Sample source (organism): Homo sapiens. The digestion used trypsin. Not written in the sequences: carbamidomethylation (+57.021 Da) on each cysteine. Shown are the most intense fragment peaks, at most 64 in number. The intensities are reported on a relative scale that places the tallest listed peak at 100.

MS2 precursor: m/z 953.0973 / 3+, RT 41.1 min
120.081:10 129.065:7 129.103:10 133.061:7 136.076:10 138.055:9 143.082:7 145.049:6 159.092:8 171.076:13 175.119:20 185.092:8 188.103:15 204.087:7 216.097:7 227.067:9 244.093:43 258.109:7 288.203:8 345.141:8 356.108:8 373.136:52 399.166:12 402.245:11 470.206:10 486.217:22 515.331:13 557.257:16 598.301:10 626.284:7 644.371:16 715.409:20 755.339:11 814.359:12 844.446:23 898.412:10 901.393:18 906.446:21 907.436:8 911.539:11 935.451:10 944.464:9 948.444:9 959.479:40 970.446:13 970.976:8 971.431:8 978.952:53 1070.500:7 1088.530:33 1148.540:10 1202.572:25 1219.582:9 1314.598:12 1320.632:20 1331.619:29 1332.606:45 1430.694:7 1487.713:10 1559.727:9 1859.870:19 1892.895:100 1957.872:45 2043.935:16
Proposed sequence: DQELAQESPPGM[Oxidation]AGVENEDEAELNLR
Posterior probability: 99%
Mods: oxidation on M12
Elemental formula: C116H185N33O49S
Theoretical neutral mass: 2856.2720 Da
Matched intensity: 65%
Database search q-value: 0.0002
From protein: Nestin (NES, P48681)
Location: 958-983
Precursor neutral mass: 2856.270 Da
Order not fixed by the main ion series: D1-Q2, Q6-E7, P10-A13
Annotated peaks: y18-CH4SO at 1892.895, y18++ at 978.952, b3 at 373.136, b2 at 244.093, y8 at 959.479, y9 at 1088.530, y11 at 1331.619, y10 at 1202.572, y7 at 844.446, b4 at 486.217, y1 at 175.119, y6 at 715.409, y17 at 1859.870, b8 at 901.393, y5 at 644.371, b5 at 557.257, y19 at 2043.935, y4 at 515.331, y18-NH3++ at 970.446, b7 at 814.359, y11-NH3 at 1314.598, y3 at 402.245, y13 at 1487.713, internal PPGM[Oxidation]A at 470.206, b2-NH3 at 227.067, b3-NH3 at 356.108, y2 at 288.203, a3 at 345.141, internal SP at 185.092, internal QE at 258.109, y9-H2O at 1070.500, a2 at 216.097, y12 at 1430.694, internal AG at 129.065